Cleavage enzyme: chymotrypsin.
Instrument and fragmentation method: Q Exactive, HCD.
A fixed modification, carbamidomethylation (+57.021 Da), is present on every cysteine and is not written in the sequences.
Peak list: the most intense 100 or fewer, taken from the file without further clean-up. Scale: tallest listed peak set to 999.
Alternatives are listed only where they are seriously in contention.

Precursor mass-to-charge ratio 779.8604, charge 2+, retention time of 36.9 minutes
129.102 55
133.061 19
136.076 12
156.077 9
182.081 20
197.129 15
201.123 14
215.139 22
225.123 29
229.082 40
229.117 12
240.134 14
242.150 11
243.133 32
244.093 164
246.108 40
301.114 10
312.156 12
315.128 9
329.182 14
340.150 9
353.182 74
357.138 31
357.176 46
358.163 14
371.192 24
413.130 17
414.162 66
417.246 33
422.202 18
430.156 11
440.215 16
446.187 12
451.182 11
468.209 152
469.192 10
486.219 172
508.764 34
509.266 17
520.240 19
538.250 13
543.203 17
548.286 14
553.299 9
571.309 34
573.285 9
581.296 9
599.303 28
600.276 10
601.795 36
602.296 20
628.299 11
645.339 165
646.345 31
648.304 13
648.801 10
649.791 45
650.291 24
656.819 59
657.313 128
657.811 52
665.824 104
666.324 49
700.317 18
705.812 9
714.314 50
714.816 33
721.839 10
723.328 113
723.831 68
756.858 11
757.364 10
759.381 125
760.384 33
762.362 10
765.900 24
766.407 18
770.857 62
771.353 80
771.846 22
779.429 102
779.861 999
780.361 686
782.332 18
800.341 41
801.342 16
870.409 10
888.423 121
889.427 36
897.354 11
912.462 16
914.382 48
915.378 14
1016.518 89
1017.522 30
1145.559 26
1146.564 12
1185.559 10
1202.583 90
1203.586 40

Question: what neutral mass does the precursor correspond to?
Neutral mass = 2 × (m/z − 1.00728) = 1557.706 Da.

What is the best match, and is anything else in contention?
[Acetyl]-ADQGEKENPMREL (confidence 99%)

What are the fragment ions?
mz,ion
229.082,b2
243.133,y2-H2O
244.093,int DQ
301.114,int DQG
315.128,int QGE
357.138,b3
371.192,y6-H2O 2+
414.162,b4
417.246,y3
430.156,int DQGE
508.764,y8 2+
509.266,y8 2+ isotope
543.203,b5
548.286,y4
573.285,y9 2+
601.795,y10 2+
602.296,y10 2+ isotope
645.339,y5
646.345,y5 isotope
649.791,b11 2+
650.291,b11 2+ isotope
656.819,y11-H2O 2+
657.313,y11-NH3 2+
657.811,y11-NH3 2+ isotope
665.824,y11 2+
666.324,y11 2+ isotope
714.314,b12 2+
714.816,b12 2+ isotope
759.381,y6
760.384,y6 isotope
770.857,p-H2O 2+
771.353,p-NH3 2+
779.861,p 2+
780.361,p 2+ isotope
782.332,b7-H2O
800.341,b7
801.342,b7 isotope
870.409,y7-H2O
888.423,y7
889.427,y7 isotope
897.354,b8-NH3
914.382,b8
915.378,b8 isotope
1016.518,y8
1017.522,y8 isotope
1145.559,y9
1146.564,y9 isotope
1185.559,y10-NH3
1202.583,y10
1203.586,y10 isotope

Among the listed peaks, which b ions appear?
b2, b3, b4, b5, b7, b8, b11 and b12.

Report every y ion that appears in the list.
y3, y4, y5, y6, y7, y8, y9, y10 and y11.

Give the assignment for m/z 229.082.
Peak m/z 229.082 -> b2: the first 2 residues (AD), charge 1+.

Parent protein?
Isoform 2 of Large ribosomal subunit protein uL5 (RPL11, P62913-2), residues 2 to 14.